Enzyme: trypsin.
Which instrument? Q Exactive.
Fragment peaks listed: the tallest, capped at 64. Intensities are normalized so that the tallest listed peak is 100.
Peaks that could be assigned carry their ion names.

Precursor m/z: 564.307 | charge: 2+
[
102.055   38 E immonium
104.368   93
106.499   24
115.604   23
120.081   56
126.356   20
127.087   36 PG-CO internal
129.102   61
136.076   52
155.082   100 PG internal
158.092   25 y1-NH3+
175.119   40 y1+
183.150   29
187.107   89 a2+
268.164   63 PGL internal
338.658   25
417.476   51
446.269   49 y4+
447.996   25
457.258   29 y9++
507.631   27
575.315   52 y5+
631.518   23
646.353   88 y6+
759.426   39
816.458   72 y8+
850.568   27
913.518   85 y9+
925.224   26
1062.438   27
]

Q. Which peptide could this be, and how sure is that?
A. DVPGLAELASR
Assignment confidence: 99%

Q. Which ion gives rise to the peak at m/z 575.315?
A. The peak at m/z 575.315 is the ion y5+, which here means the last 5 residues (ELASR), charge 1+.

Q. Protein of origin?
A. ATP phosphoribosyltransferase regulatory subunit (hisZ, Q7WHP0), residues 191 to 201.

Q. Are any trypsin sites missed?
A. No.

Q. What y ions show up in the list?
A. y1, y4, y5, y6, y8 and y9.